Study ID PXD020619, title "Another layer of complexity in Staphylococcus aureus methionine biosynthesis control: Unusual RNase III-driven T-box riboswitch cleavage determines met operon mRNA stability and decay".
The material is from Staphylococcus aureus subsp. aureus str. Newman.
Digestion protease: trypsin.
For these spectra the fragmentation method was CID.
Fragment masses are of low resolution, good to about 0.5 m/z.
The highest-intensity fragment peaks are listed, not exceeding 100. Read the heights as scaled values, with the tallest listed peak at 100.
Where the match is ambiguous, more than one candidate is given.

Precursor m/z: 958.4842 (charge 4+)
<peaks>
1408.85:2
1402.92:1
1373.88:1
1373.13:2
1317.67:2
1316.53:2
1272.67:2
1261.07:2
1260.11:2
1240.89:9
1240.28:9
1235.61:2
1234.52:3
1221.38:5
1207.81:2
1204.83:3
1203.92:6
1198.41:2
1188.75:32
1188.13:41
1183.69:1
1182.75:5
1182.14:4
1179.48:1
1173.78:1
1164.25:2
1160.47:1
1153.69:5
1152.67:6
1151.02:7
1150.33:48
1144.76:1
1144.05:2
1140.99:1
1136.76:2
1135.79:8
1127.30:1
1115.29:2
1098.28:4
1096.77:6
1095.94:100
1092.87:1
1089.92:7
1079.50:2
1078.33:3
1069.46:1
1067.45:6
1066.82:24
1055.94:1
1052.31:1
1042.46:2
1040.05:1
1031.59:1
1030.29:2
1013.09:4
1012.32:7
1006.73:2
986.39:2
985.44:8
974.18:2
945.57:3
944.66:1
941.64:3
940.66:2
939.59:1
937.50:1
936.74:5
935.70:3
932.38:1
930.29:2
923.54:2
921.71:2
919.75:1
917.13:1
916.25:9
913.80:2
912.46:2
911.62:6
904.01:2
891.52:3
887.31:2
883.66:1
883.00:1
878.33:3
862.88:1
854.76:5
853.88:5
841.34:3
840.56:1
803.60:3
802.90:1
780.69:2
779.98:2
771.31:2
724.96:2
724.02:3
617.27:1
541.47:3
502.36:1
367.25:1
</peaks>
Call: LGVNYSYDDATLLK(+8)DADYVFLGTK(+8)PHDFDALATR(+10) (99%)
Modifications: a heavy SILAC label on K14, a heavy SILAC label on K24 and a heavy SILAC label on R34; Calculated monoisotopic mass: 3829.9049 Da; Matched intensity: 51%; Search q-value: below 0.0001; Source protein: Pyrroline-5-carboxylate reductase (proC, Q99TZ0); Species: Staphylococcus aureus; Neutral mass: 3829.908 Da
Peaks accounted for: 541.47 [y5] | 803.60 [y7] | 1152.67 [y10] | 724.02 [y13²⁺] | 1078.33 [y19²⁺] | 1135.79 [y20²⁺] | 1203.92 [y21²⁺] | 1066.82 [y28³⁺] | 1095.94 [y29³⁺] | 1150.33 [y30³⁺] | 1188.13 [y31³⁺] | 1240.28 [y33³⁺] | 1153.69 [y10 13C]